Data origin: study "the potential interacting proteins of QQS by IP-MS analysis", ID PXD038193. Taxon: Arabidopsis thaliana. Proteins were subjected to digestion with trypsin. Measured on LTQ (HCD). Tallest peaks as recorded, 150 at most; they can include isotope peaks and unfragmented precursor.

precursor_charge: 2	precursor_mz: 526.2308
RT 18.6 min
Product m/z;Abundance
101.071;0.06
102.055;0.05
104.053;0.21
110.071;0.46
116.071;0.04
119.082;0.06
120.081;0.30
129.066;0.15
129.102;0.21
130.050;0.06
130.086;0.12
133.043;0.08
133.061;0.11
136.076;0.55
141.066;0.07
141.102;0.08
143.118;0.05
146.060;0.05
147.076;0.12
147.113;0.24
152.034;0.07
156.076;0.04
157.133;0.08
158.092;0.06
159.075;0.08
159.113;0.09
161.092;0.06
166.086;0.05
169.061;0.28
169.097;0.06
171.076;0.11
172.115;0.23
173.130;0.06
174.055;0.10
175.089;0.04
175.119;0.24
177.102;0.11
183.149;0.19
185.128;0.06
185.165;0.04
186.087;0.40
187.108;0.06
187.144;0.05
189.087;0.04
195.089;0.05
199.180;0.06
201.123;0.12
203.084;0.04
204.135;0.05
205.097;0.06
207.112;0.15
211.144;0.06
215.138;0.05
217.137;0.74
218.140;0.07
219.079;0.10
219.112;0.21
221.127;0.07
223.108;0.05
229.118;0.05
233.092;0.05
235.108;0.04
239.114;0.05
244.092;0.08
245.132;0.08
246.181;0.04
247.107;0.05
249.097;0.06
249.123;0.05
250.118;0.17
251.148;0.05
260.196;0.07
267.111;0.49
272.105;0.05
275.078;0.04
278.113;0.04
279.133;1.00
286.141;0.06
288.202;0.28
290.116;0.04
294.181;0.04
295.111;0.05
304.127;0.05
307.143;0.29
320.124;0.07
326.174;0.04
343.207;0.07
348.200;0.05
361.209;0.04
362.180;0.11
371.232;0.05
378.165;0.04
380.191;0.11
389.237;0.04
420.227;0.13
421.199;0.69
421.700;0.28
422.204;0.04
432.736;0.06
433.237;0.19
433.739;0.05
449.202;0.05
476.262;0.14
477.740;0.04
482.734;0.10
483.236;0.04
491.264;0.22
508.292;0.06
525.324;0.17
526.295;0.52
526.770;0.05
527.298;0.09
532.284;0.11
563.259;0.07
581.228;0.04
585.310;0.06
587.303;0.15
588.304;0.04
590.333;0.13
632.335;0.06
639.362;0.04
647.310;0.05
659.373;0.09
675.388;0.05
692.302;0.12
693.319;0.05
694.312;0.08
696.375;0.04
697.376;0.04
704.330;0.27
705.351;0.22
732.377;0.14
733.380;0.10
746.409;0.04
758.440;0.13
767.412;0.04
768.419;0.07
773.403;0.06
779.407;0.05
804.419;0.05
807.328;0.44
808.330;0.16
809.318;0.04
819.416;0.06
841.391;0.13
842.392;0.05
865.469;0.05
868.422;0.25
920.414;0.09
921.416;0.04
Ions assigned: 217.137 a2, 807.328 y6, 288.202 y2, 175.119 y1, 104.053 Imm-M, 808.330 y6 iso1, 692.302 y5, 920.414 y7, 133.043 Imm-C(cam), 245.132 b2, 563.259 y4, 218.140 a2 iso1, 158.092 y1-NH3, 102.055 Imm-E, 921.416 y7 iso1
Assignment: MIDEC[Carbamidomethyl]DLR
How sure: 99%
Other candidates: none
PTMs: carbamidomethylation on C5; Theoretical neutral mass: 1050.4474 Da; Species: Arabidopsis thaliana; Observed mass: 1050.447 Da